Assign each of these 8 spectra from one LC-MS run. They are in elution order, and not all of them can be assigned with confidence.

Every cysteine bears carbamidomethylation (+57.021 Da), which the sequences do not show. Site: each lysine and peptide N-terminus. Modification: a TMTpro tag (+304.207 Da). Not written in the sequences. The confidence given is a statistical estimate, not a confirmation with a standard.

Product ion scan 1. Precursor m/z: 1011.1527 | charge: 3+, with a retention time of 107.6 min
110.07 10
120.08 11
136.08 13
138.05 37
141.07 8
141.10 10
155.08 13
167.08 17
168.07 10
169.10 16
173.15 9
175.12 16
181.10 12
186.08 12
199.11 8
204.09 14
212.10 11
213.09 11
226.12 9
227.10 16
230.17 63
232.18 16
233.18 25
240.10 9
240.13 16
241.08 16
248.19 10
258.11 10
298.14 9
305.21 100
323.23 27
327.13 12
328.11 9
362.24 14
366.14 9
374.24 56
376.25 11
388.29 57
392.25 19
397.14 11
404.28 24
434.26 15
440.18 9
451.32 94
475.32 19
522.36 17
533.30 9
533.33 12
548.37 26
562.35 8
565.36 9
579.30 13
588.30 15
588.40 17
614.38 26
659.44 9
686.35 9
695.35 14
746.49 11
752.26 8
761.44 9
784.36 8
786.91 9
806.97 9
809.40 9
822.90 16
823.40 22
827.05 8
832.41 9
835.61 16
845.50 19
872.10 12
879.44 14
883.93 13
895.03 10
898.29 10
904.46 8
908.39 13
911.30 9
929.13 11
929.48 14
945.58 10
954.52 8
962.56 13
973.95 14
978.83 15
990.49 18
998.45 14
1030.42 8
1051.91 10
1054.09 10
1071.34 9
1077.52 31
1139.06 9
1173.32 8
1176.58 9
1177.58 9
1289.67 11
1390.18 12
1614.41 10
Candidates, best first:
* S[Phospho]PSEARQDVDLCLVSSCEYK (55%)
* SPS[Phospho]EARQDVDLCLVSSCEYK (30%)
From protein: Microtubule-associated protein 1B (MAP1B, P46821)
Fragment annotation for the leading candidate: y1 at 451.32; y2 at 614.38; y5 at 990.49; y6 at 1077.52; y7 at 1176.58; y8 at 1289.67; b8-H3PO4 2+ at 579.30; b10-H3PO4 2+ at 686.35; b12-H3PO4 2+ at 822.90; b13-H3PO4 2+ at 879.44; immonium Y at 136.08; whole tag at 305.21; b12-H3PO4 2+ iso1 at 823.40; y7 iso1 at 1177.58

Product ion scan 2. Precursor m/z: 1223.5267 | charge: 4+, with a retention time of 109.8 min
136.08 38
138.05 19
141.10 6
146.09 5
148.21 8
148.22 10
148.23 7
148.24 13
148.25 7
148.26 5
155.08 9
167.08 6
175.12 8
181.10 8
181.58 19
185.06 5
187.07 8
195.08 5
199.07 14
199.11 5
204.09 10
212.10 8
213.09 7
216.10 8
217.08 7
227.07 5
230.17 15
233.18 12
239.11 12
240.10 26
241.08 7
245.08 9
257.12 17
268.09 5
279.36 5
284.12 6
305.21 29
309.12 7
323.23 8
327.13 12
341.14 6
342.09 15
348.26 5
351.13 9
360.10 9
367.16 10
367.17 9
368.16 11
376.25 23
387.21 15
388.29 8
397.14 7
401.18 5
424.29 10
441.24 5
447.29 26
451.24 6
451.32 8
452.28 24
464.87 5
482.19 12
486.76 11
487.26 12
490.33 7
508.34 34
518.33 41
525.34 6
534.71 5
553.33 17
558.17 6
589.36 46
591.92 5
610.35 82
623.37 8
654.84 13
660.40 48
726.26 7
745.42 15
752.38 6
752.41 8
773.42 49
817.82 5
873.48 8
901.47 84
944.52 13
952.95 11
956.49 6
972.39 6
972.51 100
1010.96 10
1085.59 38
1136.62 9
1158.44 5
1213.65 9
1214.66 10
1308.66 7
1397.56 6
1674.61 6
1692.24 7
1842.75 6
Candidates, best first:
* FTGYQAIQQQS[Phospho]S[Phospho]SETEGEGGNTADASSEEEGDRVEEDGK (5%)
* FTGYQAIQQQS[Phospho]SS[Phospho]ETEGEGGNTADASSEEEGDRVEEDGK (5%)
* FTGYQAIQQQSS[Phospho]S[Phospho]ETEGEGGNTADASSEEEGDRVEEDGK (5%)
* FTGYQAIQQQS[Phospho]SSETEGEGGNTADAS[Phospho]SEEEGDRVEEDGK (5%)
* another sequence or form (80%)
Fragment annotation for the leading candidate: y1 at 451.32; y2 at 508.34; y3 at 623.37; y4 at 752.41; y7 at 1136.62; y9 at 1308.66; y9 2+ at 654.84; b1 at 452.28; b2 at 553.33; b3 at 610.35; b4 at 773.42; b5 at 901.47; b6 at 972.51; b7 at 1085.59; b8 at 1213.65; y2-H2O at 490.33; a1 at 424.29; a2 at 525.34; a4 at 745.42; a5 at 873.48; a6 at 944.52; int(QAIQ) at 441.24; immonium Y at 136.08; whole tag at 305.21; b8 iso1 at 1214.66

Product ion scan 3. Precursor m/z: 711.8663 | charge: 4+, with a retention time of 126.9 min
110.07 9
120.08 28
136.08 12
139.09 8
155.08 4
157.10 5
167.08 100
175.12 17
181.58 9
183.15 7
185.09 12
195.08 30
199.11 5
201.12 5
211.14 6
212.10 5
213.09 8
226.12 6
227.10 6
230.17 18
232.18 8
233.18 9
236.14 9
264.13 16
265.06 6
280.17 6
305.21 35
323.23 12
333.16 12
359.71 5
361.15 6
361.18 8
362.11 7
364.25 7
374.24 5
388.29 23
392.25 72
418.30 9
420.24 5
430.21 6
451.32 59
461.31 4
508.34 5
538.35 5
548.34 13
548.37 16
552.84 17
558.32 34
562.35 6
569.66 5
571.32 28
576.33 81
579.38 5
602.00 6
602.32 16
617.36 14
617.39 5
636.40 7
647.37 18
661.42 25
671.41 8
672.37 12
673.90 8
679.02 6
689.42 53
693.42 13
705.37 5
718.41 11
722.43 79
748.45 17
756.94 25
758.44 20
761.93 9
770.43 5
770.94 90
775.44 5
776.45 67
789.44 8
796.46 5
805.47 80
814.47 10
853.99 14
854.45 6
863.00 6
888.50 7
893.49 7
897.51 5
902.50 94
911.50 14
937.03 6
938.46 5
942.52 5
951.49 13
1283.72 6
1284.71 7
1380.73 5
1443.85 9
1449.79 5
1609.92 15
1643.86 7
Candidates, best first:
* SPSLSPS[Phospho]PPS[Phospho]PLEKTPLGER (95%)
From protein: Microtubule-associated protein 1B (MAP1B, P46821); Residues whose order the peaks leave open: P2-S3, P6-S7, P9-S10, P16-L17, G18-E19
Fragment annotation: y1 at 175.12; y3 at 361.18; y5 at 571.32; y6 at 672.37; y7 2+ at 552.84; y8 2+ at 617.36; y9 2+ at 673.90; y10 at 1443.85; y10 2+ at 722.43; y12 2+ at 854.45; y13 3+ at 602.32; b1 at 392.25; b3 at 576.33; b4 at 689.42; b5 at 776.45; y11-H3PO4 2+ at 756.94; y12-H3PO4 at 1609.92; y12-H3PO4 2+ at 805.47; y13-H3PO4 2+ at 853.99; b3-H2O at 558.32; b4-H2O at 671.41; b5-H2O at 758.44; b7-H3PO4 at 942.52; a1 at 364.25; a2 at 461.31; a3 at 548.34; a4 at 661.42; a5 at 748.45; int(PS-CO) at 157.10; int(PS-H2O) at 167.08; int(PL-CO) at 183.15; int(PS) at 185.09; int(TP) at 199.11; int(SL) at 201.12; int(PL) at 211.14; int(PS[Phospho]) at 265.06; int(PS[Phospho]P) at 362.11; int(EK) at 562.35; whole tag at 305.21

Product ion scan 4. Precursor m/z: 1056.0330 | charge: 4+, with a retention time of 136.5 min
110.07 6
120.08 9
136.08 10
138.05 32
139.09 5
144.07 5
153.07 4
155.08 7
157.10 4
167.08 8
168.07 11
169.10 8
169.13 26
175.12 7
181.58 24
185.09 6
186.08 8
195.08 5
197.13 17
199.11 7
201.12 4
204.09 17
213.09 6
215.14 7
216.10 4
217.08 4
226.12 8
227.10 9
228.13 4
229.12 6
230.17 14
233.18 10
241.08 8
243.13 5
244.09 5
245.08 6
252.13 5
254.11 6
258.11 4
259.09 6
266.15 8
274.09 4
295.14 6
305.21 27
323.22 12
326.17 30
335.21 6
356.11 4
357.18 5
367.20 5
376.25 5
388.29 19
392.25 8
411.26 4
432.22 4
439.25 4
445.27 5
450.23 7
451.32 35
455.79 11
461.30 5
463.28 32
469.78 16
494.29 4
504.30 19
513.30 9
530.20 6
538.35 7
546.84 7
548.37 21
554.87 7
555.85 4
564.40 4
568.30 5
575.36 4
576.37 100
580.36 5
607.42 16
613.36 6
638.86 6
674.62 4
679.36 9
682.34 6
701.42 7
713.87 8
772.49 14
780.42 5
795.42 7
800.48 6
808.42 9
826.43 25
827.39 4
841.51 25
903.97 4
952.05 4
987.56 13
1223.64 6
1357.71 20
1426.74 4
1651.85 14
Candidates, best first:
* SALPVS[Phospho]PSISSAPVPVEIENLPQS[Phospho]PGTDQHDRK (90%)
From protein: Band 4.1-like protein 5 (EPB41L5, Q9HCM4); Residues whose order the peaks leave open: P4-V5, S6-S24, P25-D28, Q29-D31
Fragment annotation: y1 at 451.32; y2 at 607.42; y5 at 987.56; y5 2+ at 494.29; y9 at 1357.71; y9 2+ at 679.36; b1 at 392.25; b2 at 463.28; b3 at 576.37; b5 at 772.49; y10-H3PO4 at 1426.74; y10-H3PO4 2+ at 713.87; y12-H3PO4 at 1651.85; y12-H3PO4 2+ at 826.43; y19-H3PO4 2+ at 1223.64; b2-H2O at 445.27; b6-H3PO4 at 841.51; a3 at 548.37; int(PVE) at 326.17; int(IEN) at 357.18; int(PVEI) at 439.25; int(PVEIE) at 568.30; int(PVEIEN) at 682.34; immonium H at 110.07; whole tag at 305.21

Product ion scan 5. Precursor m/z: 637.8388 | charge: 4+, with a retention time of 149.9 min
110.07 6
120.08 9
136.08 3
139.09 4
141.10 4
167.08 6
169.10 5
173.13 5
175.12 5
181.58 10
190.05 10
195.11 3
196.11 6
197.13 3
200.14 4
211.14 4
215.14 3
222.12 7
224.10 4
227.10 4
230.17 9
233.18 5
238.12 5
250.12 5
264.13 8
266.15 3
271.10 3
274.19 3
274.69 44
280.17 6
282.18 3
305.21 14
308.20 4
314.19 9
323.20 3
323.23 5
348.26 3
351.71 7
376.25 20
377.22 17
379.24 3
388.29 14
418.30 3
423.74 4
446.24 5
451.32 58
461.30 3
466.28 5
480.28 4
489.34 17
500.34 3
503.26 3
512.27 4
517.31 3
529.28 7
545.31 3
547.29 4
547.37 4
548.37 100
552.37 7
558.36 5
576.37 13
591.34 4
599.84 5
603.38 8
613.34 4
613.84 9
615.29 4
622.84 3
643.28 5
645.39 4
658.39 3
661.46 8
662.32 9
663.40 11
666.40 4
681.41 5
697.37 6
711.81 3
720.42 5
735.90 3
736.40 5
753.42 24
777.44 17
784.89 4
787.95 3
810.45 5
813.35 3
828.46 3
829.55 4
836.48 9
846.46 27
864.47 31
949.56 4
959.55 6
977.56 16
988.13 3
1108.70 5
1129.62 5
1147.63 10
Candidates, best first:
* ALSSGGSITS[Phospho]PPLS[Phospho]PALPK (90%)
* ALSSGGSIT[Phospho]SPPLS[Phospho]PALPK (5%)
From protein: GRB10-interacting GYF protein 2 (GIGYF2, Q6Y7W6); Residues whose order the peaks leave open: T9-S14, P15-A16
Fragment annotation for the leading candidate: y1 at 451.32; y2 at 548.37; y2 2+ at 274.69; y3 at 661.46; y5 at 829.55; b1 at 376.25; b2 at 489.34; b3 at 576.37; b4 at 663.40; b5 at 720.42; b6 at 777.44; b7 at 864.47; b8 at 977.56; y8-H3PO4 at 1108.70; y9-H3PO4 2+ at 603.38; b3-H2O at 558.36; b4-H2O at 645.39; b7-H2O at 846.46; b8-H2O at 959.55; b10-H3PO4 at 1147.63; a1 at 348.26; a7 at 836.48; a8 at 949.56; int(PA-CO) at 141.10; int(PA) at 169.10; int(PP) at 195.11; int(IT-H2O) at 197.13; int(PL) at 211.14; int(IT) at 215.14; int(PAL) at 282.18; int(PPL) at 308.20; int(PALP) at 379.24; int(PPLS[Phospho]PA) at 643.28; whole tag at 305.21

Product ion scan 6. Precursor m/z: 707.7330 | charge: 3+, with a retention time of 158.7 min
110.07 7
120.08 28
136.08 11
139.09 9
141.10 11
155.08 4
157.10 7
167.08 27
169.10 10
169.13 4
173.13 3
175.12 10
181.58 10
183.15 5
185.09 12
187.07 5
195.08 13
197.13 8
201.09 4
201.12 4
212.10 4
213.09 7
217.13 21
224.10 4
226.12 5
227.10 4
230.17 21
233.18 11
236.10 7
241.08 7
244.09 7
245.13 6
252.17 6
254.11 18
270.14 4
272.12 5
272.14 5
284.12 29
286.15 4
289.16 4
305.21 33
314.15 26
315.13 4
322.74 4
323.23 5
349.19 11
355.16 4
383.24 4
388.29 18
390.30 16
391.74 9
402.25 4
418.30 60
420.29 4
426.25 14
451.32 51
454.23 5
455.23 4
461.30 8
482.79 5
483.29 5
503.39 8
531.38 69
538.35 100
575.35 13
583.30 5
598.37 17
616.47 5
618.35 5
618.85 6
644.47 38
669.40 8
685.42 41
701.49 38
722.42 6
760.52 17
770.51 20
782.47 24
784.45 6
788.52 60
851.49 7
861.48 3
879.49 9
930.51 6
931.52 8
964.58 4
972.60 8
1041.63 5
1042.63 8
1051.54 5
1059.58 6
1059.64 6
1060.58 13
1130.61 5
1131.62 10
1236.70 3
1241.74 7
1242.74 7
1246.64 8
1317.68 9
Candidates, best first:
* LLLGSPSSLS[Phospho]PFSK (99%)
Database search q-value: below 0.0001; From protein: BCL11 transcription factor A (BCL11A, Q9H165); Residues whose order the peaks leave open: P6-S7, L9-S10
Fragment annotation: y1 at 451.32; y2 at 538.35; y3 at 685.42; y4 at 782.47; y4 2+ at 391.74; b1 at 418.30; b2 at 531.38; b3 at 644.47; b4 at 701.49; b5 at 788.52; b7 at 972.60; b8 at 1059.64; y5-H3PO4 at 851.49; y5-H3PO4 2+ at 426.25; y6-H3PO4 at 964.58; y6-H3PO4 2+ at 482.79; y9-H3PO4 2+ at 618.35; b5-H2O at 770.51; b8-H2O at 1041.63; b10-H3PO4 at 1241.74; a1 at 390.30; a2 at 503.39; a3 at 616.47; a5 at 760.52; int(SP-CO) at 157.10; int(SP-H2O) at 167.08; int(SL-CO) at 173.13; int(SP) at 185.09; int(SL) at 201.12; int(PF-CO) at 217.13; int(PF) at 245.13; int(SPS-H2O) at 254.11; int(SPS) at 272.12; immonium F at 120.08; whole tag at 305.21; y6-H3PO4 2+ iso1 at 483.29; y9-H3PO4 2+ iso1 at 618.85; b10-H3PO4 iso1 at 1242.74

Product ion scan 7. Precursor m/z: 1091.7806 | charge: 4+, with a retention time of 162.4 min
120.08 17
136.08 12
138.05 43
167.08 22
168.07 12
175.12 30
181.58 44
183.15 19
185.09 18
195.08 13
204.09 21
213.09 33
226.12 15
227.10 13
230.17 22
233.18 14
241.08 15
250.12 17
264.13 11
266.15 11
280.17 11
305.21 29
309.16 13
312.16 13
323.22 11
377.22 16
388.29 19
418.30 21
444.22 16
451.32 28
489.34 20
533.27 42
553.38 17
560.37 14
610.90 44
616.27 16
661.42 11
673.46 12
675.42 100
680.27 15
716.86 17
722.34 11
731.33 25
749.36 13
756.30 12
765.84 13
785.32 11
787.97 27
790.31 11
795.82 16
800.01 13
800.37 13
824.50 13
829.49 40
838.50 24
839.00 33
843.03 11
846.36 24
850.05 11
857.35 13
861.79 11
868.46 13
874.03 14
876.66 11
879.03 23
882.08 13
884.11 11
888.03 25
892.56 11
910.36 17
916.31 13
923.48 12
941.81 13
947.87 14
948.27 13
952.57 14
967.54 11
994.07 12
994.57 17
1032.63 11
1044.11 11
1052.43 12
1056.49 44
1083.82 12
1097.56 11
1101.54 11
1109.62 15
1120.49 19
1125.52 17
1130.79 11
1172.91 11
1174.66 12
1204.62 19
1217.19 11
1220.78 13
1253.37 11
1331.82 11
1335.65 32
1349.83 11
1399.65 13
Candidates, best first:
* LAALKDEPQTVPDVPSFGES[Phospho]PPLS[Phospho]PIDM[Oxidation]DTQER (80%)
* LAALKDEPQTVPDVPS[Phospho]FGESPPLS[Phospho]PIDM[Oxidation]DTQER (20%)
From protein: Transcription factor JunD (JUND, P17535)
Fragment annotation for the leading candidate: y1 at 175.12; y4 at 533.27; y7 at 910.36; y9 at 1120.49; b1 at 418.30; b2 at 489.34; b3 at 560.37; b4 at 673.46; b5 2+ at 553.38; b6 at 1220.78; b6 2+ at 610.90; b7 at 1349.83; b7 2+ at 675.42; b9 2+ at 787.97; b10 2+ at 838.50; b11 2+ at 888.03; b13 2+ at 994.07; y6-CH4SO at 731.33; y7-CH4SO at 846.36; y9-CH4SO at 1056.49; y12-H3PO4 at 1399.65; b7-H2O at 1331.82; b10-H2O 2+ at 829.49; b11-H2O 2+ at 879.03; int(VPD) at 312.16; int(LKD) at 661.42; immonium F at 120.08; whole tag at 305.21; b10 2+ iso1 at 839.00; b13 2+ iso1 at 994.57

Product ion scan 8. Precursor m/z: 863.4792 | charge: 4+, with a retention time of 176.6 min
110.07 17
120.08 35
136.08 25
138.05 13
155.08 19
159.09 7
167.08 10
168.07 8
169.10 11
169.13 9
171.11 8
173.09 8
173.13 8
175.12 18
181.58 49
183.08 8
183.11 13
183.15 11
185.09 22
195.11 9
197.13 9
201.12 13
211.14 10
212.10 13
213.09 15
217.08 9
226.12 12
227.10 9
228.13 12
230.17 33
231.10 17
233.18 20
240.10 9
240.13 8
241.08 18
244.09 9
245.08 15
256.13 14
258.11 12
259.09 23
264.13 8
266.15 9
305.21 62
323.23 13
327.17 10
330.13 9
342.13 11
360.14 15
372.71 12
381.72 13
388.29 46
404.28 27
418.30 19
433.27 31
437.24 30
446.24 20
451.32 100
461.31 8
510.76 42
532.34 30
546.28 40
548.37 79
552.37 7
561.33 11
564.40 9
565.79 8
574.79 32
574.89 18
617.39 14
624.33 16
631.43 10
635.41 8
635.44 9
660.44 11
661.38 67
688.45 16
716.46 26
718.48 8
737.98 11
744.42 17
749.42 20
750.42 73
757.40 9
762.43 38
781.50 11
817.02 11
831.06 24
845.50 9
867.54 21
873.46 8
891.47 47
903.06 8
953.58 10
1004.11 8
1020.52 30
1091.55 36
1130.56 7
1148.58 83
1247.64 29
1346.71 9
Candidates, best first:
* QVETEEAGVVTTATASVNLKVS[Phospho]PK (99%)
From protein: PC4 and SFRS1-interacting protein (PSIP1, O75475); Residues whose order the peaks leave open: T11-S22
Fragment annotation: y1 at 451.32; y2 at 548.37; b1 at 433.27; b2 at 532.34; b3 at 661.38; b4 at 762.43; b5 at 891.47; b6 at 1020.52; b7 at 1091.55; b8 at 1148.58; b9 at 1247.64; b10 at 1346.71; y3-H3PO4 at 617.39; y4-H3PO4 at 716.46; y5-H3PO4 2+ at 574.89; y6-H3PO4 2+ at 631.43; y7-H3PO4 2+ at 688.45; y8-H3PO4 2+ at 737.98; y9-H3PO4 2+ at 781.50; y10-H3PO4 2+ at 817.02; y11-H3PO4 2+ at 867.54; y12-H3PO4 2+ at 903.06; y13-H3PO4 2+ at 953.58; y14-H3PO4 2+ at 1004.11; b4-H2O at 744.42; b5-H2O at 873.46; b8-H2O at 1130.56; int(AGV) at 228.13; int(EAG-H2O) at 240.10; int(EAG) at 258.11; int(EEA) at 330.13; int(ETE-H2O) at 342.13; int(ETE) at 360.14; int(NLK) at 660.44; whole tag at 305.21

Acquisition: Taxon: Homo sapiens. The sample: material: cortical organoids. The digestion used trypsin. Instrument: Orbitrap Fusion Lumos, HCD.